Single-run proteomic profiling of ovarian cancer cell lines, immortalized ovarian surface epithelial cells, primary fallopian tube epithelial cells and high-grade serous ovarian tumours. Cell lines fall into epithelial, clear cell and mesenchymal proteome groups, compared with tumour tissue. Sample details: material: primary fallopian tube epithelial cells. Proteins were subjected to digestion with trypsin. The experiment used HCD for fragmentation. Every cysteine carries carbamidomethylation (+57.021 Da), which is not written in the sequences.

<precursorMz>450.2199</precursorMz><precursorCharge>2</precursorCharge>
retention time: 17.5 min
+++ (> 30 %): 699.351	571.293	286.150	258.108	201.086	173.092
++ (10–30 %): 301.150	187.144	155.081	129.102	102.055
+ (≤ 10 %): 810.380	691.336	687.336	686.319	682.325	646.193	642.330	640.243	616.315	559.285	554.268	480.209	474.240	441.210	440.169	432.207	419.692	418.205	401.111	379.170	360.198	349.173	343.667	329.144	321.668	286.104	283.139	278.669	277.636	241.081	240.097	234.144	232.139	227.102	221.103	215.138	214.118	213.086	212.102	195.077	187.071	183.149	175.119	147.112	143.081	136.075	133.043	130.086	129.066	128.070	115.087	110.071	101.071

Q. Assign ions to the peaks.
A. 101.071 immonium Q | 102.055 immonium E | 129.066 internal GA | 173.092 a2 | 175.119 y1 | 187.071 internal EG | 201.086 b2 | 212.102 internal PN | 232.139 y2 | 240.097 b3-H2O | 258.108 b3 | 277.636 y5-NH3(2+) | 283.139 internal APN | 286.150 y5(2+) | 301.150 a4 | 321.668 y6(2+) | 329.144 b4 | 360.198 y3 | 441.210 precursor-H2O(2+) | 474.240 y4 | 554.268 y5-NH3 | 571.293 y5 | 642.330 y6 | 682.325 y7-NH3 | 699.351 y7 | 810.380 y8-H2O

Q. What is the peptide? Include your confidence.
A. AEGAPNQGR, probability 99%